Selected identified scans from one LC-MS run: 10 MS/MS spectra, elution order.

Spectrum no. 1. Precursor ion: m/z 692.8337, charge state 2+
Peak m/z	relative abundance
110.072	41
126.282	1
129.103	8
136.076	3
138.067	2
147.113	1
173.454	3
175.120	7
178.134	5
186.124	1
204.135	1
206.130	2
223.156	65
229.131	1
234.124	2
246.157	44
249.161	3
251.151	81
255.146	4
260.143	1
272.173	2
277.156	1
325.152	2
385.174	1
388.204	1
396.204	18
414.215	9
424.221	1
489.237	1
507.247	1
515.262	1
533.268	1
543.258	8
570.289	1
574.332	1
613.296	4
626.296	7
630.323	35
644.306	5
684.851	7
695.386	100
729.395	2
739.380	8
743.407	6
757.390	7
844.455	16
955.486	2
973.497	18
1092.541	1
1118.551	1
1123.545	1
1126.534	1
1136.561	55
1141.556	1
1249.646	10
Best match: MKQLEQMYEGK (prob. 0.90)
Modifications: none
Theoretical neutral mass: 1383.6527 Da
Error: +0.1 ppm
Bond coverage: 4 of 10
Ions assigned: 129.103 y1-H2O, 136.076 imm(Y), 147.113 y1, 186.124 y2-H2O, 204.135 y2, 260.143 b2, 388.204 b3

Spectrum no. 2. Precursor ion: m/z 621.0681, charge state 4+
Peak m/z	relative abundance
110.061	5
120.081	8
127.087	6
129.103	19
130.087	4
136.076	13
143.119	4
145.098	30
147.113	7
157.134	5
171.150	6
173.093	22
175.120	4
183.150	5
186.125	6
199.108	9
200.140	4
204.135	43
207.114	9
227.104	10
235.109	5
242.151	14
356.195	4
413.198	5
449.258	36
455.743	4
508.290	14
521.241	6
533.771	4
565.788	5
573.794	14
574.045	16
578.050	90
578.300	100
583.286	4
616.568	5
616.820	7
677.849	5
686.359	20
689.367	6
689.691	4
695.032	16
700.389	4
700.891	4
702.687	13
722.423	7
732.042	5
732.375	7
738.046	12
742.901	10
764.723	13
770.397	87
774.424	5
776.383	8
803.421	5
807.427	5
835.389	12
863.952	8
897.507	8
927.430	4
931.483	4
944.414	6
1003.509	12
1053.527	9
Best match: ATPENNKNQLQIQLRPDMADGK (prob. 0.90)
Modifications: none
Theoretical neutral mass: 2480.2442 Da
Error: -0.4 ppm
Bond coverage: 10 of 21
Ions assigned: 129.103 y1-H2O, 130.087 y1-NH3, 145.098 a2, 147.113 y1, 173.093 b2, 186.125 y2-H2O, 204.135 y2, 242.151 a3, 356.195 internal NQL, 521.241 y5, 565.788 y10^2, 578.050 y20^4, 578.300 y20^4 M+1, 583.286 internal PENNK, 616.568 p-H2O^4, 616.820 p-NH3^4, 677.849 y12-NH3^2, 686.359 y12^2, 695.032 y18^3, 738.046 y19^3, 742.901 y13^2, 770.397 y20^3, 863.952 y15^2

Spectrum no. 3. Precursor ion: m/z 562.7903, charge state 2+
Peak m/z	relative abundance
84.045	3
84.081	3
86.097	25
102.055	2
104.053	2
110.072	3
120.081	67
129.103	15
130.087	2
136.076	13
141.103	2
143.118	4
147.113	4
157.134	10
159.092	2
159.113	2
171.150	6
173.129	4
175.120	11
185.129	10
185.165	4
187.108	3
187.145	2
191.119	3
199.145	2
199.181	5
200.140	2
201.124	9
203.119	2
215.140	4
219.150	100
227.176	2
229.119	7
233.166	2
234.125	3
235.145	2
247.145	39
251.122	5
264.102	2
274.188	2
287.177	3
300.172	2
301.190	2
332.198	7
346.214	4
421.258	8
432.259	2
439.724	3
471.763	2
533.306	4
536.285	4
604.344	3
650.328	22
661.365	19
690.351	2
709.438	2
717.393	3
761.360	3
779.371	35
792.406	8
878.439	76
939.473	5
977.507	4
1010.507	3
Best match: FVVENDFVR (prob. 0.99)
Modifications: none
Theoretical neutral mass: 1123.5662 Da
Error: -0.1 ppm
Bond coverage: 8 of 8
Ions assigned: 84.045 imm(E-H2O), 102.055 imm(E), 120.081 imm(F), 171.150 internal VV-CO, 175.120 y1, 199.145 internal VV, 201.124 internal VE-CO, 219.150 a2, 229.119 internal VE, 247.145 b2, 274.188 y2, 346.214 b3, 421.258 y3, 439.724 y7^2, 536.285 y4, 650.328 y5, 761.360 y6-H2O, 779.371 y6, 878.439 y7, 977.507 y8
Looks chimeric with: IAFMGATSIGR/2 at m/z 562.30, with 185.129 b2, 332.198 b3, 432.259 y4, 533.306 y5, 604.344 y6, 661.365 y7, 792.406 y8, 939.473 y9, 1010.507 y10

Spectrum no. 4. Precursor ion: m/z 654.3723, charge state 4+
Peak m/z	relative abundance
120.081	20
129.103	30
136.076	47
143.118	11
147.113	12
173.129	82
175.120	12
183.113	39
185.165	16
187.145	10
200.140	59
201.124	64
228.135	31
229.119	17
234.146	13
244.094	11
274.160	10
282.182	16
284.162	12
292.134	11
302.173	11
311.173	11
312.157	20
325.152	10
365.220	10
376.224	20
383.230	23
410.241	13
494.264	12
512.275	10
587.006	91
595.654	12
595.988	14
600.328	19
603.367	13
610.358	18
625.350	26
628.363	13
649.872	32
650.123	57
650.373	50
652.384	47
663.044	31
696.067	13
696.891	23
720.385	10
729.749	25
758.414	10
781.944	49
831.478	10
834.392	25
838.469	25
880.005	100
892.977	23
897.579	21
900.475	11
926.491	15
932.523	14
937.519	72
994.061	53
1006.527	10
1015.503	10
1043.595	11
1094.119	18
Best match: QVTVTVIDPVGLHARPATVAVNAASK (prob. 0.99)
Modifications: none
Theoretical neutral mass: 2613.4602 Da
Error: -0.1 ppm
Bond coverage: 12 of 25
Ions assigned: 129.103 y1-H2O, 147.113 y1, 173.129 internal VT-CO, 183.113 internal VT-H2O, 200.140 a2, 201.124 internal VT, 228.135 b2, 229.119 internal ID, 234.146 y2, 284.162 internal TVT-H2O, 302.173 internal TVT, 311.173 b3-H2O, 312.157 b3-NH3, 376.224 y4, 410.241 b4-H2O, 512.275 b5-NH3, 587.006 y18^3, 610.358 b6-H2O, 625.350 y19^3, 628.363 b6, 649.872 p-H2O^4, 650.123 p-NH3^4, 650.373 p-NH3^4 M+1, 663.044 y20^3, 696.067 y21^3, 696.891 y14^2, 729.749 y22^3, 781.944 y16^2, 831.478 y17^2, 838.469 b8-H2O, 880.005 y18^2, 937.519 y19^2, 994.061 y20^2, 1043.595 y21^2, 1094.119 y22^2

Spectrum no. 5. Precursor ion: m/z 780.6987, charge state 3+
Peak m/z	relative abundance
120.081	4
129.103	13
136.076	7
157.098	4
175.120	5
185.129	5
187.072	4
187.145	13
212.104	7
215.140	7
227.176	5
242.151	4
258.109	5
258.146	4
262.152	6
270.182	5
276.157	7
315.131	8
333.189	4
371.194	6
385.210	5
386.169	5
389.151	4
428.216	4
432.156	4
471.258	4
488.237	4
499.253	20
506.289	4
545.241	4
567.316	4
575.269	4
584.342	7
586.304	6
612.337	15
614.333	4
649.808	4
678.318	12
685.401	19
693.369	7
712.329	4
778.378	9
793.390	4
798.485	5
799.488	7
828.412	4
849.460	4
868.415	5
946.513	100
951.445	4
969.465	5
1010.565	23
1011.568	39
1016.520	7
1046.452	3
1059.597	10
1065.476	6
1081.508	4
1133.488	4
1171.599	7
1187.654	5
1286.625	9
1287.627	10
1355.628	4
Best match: NPDLDMVSIGPTMTGVHSPDEK (prob. 0.90)
Modifications: none
Theoretical neutral mass: 2339.0773 Da
Error: -1.3 ppm
Bond coverage: 10 of 21
Ions assigned: 129.103 y1-H2O, 212.104 b2, 258.146 y2-H2O, 276.157 y2, 488.237 y4, 575.269 y5, 649.808 y12^2, 678.318 y13^2, 712.329 y6, 778.378 y15^2, 793.390 y7-H2O, 868.415 y8, 969.465 y9, 1355.628 y13
Looks chimeric with: IAGEQLPGVFNVSAR/2 at m/z 779.42, with 175.120 y1, 185.129 b2, 242.151 b3, 333.189 y3, 371.194 b4, 499.253 b5, 612.337 b6, 693.369 y6, 849.460 y8, 946.513 y9, 1059.597 y10, 1187.654 y11

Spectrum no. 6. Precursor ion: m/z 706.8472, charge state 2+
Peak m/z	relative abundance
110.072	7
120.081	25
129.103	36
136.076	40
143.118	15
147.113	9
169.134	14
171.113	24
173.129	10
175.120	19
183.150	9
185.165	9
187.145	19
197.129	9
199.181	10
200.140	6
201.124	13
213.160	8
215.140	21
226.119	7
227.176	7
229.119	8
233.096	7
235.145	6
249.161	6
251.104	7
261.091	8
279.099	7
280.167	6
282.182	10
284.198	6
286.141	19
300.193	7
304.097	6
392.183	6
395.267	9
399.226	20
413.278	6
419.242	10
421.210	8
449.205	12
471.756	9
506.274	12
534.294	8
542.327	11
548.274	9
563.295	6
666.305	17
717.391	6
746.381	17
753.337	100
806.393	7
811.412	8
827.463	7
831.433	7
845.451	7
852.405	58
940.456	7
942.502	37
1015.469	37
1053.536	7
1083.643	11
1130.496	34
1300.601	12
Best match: EMVLETFGAYPR (prob. 0.90)
Modifications: none
Theoretical neutral mass: 1411.6806 Da
Error: -0.5 ppm
Bond coverage: 7 of 11
Ions assigned: 120.081 imm(F), 136.076 imm(Y), 175.120 y1, 233.096 a2, 261.091 b2, 506.274 y4, 563.295 y5, 811.412 y7, 940.456 y8, 1053.536 y9
Looks chimeric with: IGLDYVSC(cam)SPFR/2 at m/z 707.35, with 171.113 b2, 284.198 b3, 399.226 b4, 419.242 y3, 666.305 y5, 753.337 y6, 852.405 y7, 1015.469 y8, 1130.496 y9, 1300.601 y11

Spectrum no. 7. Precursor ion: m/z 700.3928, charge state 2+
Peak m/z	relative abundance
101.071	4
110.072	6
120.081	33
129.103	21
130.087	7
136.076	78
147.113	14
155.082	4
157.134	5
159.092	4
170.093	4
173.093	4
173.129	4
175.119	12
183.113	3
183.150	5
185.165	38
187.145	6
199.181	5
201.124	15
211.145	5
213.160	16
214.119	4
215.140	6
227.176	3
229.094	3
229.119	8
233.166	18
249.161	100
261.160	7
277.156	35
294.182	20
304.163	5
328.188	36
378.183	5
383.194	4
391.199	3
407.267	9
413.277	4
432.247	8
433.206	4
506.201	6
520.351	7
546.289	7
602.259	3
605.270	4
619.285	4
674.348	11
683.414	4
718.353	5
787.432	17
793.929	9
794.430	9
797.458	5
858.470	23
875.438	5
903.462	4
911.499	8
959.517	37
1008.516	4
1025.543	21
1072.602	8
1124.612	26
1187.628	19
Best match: VLDITALQLEER (prob. 0.99)
Modifications: none
Theoretical neutral mass: 1398.7718 Da
Error: -0.6 ppm
Bond coverage: 10 of 11
Ions assigned: 101.071 imm(Q), 175.119 y1, 185.165 a2, 213.160 b2, 304.163 y2, 328.188 b3, 433.206 y3, 546.289 y4, 674.348 y5, 787.432 y6, 858.470 y7, 959.517 y8, 1072.602 y9, 1187.628 y10
Looks chimeric with: YIVNNNYLIFK/2 at m/z 700.88, with 147.113 y1, 277.156 b2, 294.182 y2, 407.267 y3, 520.351 y4, 683.414 y5, 718.353 b6, 797.458 y6, 911.499 y7, 1025.543 y8, 1124.612 y9

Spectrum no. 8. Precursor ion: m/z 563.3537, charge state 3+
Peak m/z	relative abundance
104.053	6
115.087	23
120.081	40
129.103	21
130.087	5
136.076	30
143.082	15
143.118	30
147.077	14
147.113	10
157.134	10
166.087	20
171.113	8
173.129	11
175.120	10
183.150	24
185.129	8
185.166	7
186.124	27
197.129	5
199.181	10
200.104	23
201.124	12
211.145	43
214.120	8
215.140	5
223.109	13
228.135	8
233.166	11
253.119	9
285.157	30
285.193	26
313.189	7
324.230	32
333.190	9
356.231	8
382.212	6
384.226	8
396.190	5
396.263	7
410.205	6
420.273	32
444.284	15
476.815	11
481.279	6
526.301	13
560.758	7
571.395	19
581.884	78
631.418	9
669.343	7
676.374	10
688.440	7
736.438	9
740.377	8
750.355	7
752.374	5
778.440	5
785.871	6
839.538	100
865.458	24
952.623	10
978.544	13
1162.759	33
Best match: AAGINVPIIPGLKPISK (prob. 0.99)
Modifications: none
Theoretical neutral mass: 1687.0396 Da
Error: -0.2 ppm
Bond coverage: 9 of 16
Ions assigned: 115.087 a2, 129.103 y1-H2O, 130.087 y1-NH3, 143.082 b2, 147.113 y1, 200.104 b3, 285.157 internal GIN, 285.193 a4, 313.189 b4, 324.230 internal PII, 384.226 internal GINV, 396.263 internal PGLK, 410.205 b5-NH3, 420.273 y8^2, 444.284 y4, 476.815 y9^2, 526.301 b6, 581.884 y11^2, 631.418 y12^2, 688.440 y13^2, 736.438 b8, 839.538 y8, 952.623 y9, 1162.759 y11

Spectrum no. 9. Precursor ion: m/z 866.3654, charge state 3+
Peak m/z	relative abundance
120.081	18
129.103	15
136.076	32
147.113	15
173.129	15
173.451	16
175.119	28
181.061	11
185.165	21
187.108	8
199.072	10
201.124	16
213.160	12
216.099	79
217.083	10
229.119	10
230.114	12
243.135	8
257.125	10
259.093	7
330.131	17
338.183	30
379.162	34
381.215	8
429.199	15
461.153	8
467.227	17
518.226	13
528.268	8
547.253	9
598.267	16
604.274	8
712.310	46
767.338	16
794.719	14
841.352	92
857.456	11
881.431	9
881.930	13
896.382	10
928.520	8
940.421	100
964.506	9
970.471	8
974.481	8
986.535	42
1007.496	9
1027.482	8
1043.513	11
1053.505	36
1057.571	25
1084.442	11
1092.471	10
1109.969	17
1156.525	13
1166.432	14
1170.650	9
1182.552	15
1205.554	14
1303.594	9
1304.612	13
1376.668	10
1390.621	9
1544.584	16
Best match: SQYPAGYEGMSDEEIVENMEYR (prob. 0.99)
Modifications: none
Theoretical neutral mass: 2596.0734 Da
Error: +0.4 ppm
Bond coverage: 16 of 21
Ions assigned: 136.076 imm(Y), 175.119 y1, 185.165 internal IV-CO, 199.072 b2-NH3, 201.124 internal VE-CO, 213.160 internal IV, 216.099 b2, 229.119 internal VE, 243.135 internal EI, 259.093 internal EE, 338.183 y2, 379.162 b3, 461.153 internal SDEE, 467.227 y3, 518.226 internal PAGYE, 547.253 b5, 598.267 y4, 604.274 b6, 712.310 y5, 767.338 b7, 841.352 y6, 896.382 b8, 940.421 y7, 1053.505 y8, 1084.442 b10, 1109.969 y19^2, 1182.552 y9, 1544.584 b14
Looks chimeric with: DVDVVLEC(cam)TGFYTSK/2 at m/z 866.91, with 147.113 y1, 330.131 b3, 429.199 b4, 528.268 b5, 1092.471 y9, 1205.554 y10

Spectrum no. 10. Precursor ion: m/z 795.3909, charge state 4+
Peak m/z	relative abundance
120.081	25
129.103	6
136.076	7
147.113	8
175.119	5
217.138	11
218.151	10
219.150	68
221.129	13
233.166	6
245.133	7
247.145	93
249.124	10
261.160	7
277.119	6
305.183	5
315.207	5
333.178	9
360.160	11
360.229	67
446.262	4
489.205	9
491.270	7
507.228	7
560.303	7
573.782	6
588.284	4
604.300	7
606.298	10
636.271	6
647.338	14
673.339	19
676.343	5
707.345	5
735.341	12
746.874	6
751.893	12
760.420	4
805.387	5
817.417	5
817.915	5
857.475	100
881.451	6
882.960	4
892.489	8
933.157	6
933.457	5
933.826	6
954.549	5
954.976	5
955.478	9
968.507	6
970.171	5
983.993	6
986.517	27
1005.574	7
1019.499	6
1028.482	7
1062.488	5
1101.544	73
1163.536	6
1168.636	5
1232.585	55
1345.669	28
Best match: LAHYANAATDIEFQMPFGFKEVEGIHSR (prob. 0.90)
Modifications: none
Theoretical neutral mass: 3177.5342 Da
Error: +0.1 ppm
Bond coverage: 7 of 27
Ions assigned: 120.081 imm(F), 136.076 imm(Y), 175.119 y1, 751.893 y13^2, 817.417 y14^2, 817.915 y14^2 M+1, 881.451 y15^2, 954.976 y16^2, 955.478 y16^2 M+1, 1019.499 y17^2, 1028.482 b10, 1232.585 b22-NH3^2
Looks chimeric with: LGTFYIQQAFIGTK/2 at m/z 793.93, with 147.113 y1, 305.183 y3, 892.489 y8, 1005.574 y9, 1168.636 y10

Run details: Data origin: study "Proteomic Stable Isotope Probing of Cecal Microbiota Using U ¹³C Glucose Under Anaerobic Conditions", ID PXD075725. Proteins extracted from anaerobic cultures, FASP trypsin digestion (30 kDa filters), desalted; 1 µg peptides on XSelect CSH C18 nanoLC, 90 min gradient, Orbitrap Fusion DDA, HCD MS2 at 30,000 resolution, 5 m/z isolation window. Experimental condition: organism: mouse cecal microbiota; treatment: 100% U-13C glucose labelling; medium: deoxygenated M9 medium with 0.3 g/L sodium thioglycolate; setting: anaerobic incubation. The proteins had been digested by trypsin. Peptides were fragmented with HCD and the spectra were recorded on Orbitrap Fusion Lumos.